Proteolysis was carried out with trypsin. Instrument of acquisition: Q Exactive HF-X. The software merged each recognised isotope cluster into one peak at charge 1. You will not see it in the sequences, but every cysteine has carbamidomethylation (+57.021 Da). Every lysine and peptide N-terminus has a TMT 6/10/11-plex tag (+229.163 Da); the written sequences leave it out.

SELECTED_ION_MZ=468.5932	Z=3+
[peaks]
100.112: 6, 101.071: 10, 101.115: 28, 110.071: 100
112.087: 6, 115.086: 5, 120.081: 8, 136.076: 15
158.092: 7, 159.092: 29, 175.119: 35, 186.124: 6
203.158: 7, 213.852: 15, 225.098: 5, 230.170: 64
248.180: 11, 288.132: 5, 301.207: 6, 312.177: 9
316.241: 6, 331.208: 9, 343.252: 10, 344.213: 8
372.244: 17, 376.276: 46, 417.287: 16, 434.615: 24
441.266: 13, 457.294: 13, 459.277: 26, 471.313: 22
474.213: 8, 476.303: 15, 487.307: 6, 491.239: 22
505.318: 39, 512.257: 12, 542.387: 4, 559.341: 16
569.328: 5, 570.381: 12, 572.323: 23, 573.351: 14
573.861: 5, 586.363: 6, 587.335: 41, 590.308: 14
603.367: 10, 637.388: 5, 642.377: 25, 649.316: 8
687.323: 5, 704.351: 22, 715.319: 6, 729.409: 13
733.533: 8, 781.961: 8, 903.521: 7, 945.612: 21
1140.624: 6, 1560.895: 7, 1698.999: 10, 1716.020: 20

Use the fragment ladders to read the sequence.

Precursor at m/z 468.5932 and 3+, hence neutral mass 1402.758 Da.

y series, read from the C-terminus, starting from water plus a proton (19.018):
y1 175.119: +156.101 = R
y? 331.208: +156.089 = a gap (could be R, or G + V, in either order)
y? 491.239: +160.031 = C(+57.02)
y? 590.308: +99.069 = V
y? 704.351: +114.043 = N
From the final y ion to the whole peptide (MH+): 699.41 = an unresolved gap

b ladder from the N-terminus, baseline proton = 1.007:
b1 301.207: +300.200 = A with the terminal +229.16
b2 372.244: +71.037 = A
b3 459.277: +87.033 = S
b4 587.335: +128.058 = Q

Between the cleavages of b 587.335 and y 704.351, by the precursor mass: 113.09 = L/I

Partial sequence: AASQLNVC<gap 156.089>R. L = Leu or Ile.

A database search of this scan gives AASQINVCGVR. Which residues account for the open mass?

- GV: calculated 156.090, observed 156.089
The peptide's calculated mass is 1402.755 Da.

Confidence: 99%
Identified fragments: 175.119 (y1 +R), 331.208 (y3 +GV), 491.239 (y4 +C), 590.308 (y5 +V), 704.351 (y6 +N), 301.207 (b1 +A), 372.244 (b2 +A), 459.277 (b3 +S), 587.335 (b4 +Q), 158.092 (y1-NH3), 474.213 (y4-NH3), 687.323 (y6-NH3), 441.266 (b3-H2O), 569.328 (b4-H2O), 559.341 (a4), 101.071 (imm. Q), 112.087 (imm. R-NH3), 230.170 (intact tag)